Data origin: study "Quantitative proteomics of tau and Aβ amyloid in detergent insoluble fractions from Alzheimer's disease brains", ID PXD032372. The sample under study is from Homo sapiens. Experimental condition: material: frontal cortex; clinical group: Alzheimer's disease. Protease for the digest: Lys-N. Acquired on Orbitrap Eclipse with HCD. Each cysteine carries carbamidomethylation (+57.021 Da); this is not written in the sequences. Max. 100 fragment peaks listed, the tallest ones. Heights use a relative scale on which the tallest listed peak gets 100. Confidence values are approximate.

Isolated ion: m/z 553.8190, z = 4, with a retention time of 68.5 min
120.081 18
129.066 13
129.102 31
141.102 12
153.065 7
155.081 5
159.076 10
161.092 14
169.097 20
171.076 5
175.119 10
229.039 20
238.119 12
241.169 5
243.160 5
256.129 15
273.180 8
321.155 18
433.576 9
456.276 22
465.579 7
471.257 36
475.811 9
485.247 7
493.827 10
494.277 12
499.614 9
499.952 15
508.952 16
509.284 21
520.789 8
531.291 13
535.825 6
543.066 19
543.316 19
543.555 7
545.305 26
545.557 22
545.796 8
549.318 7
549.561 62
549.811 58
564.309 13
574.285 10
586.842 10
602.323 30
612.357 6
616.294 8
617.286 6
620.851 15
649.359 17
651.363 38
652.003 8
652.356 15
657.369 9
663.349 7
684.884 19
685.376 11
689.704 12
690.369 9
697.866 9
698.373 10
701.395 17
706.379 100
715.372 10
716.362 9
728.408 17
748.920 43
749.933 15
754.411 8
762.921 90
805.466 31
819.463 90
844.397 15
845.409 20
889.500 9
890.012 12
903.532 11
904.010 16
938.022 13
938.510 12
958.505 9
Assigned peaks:
  549.561 p-NH3⁴⁺
  549.811 p-NH3⁴⁺+i
  651.363 y11²⁺
  456.276 b7²⁺
  543.316 y9²⁺
  684.884 b11²⁺
  728.408 y6-NH3
  904.010 b15-NH3²⁺
  620.851 b10²⁺
  564.309 b9²⁺
  175.119 y1
  586.842 y10²⁺
  657.369 y5-NH3
  273.180 y4²⁺
  520.789 b8²⁺
  549.318 p-H2O⁴⁺
Possible peptides: {"KLRRELDESLQVAERLTR": 0.90}
Elemental formula: C93H166N32O30
Error: +1.0 ppm
Explained intensity: 22%
Bonds covered: 7 of 17